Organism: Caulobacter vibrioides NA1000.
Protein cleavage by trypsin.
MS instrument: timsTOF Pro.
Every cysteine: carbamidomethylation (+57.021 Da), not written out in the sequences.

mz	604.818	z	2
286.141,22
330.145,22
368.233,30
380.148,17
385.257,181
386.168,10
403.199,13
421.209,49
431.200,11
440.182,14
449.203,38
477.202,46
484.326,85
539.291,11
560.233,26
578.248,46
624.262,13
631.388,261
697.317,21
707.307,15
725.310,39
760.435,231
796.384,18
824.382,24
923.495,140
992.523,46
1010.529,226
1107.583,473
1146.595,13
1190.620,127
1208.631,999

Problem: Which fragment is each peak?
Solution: y3 (385.26), y4 (484.33), y5 (631.39), y6 (760.44), y7 (923.50), y8 (1010.53), y9 (1107.58), b3 (286.14), b4 (449.20), b5 (578.25), b6 (725.31), b7 (824.38), y3-17 (368.23), y8-18 (992.52), b4-18 (431.20), b5-18 (560.23), b6-18 (707.31), a4 (421.21), a6 (697.32), a7 (796.38), prec (1208.63), SYQ[+0.9840] internal (380.15), YQ[+0.9840]F internal (440.18), PSYQ[+0.9840]F internal (624.26)

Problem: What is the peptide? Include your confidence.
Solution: TPSYQ[+0.9840]FVPIR
Certainty: 99%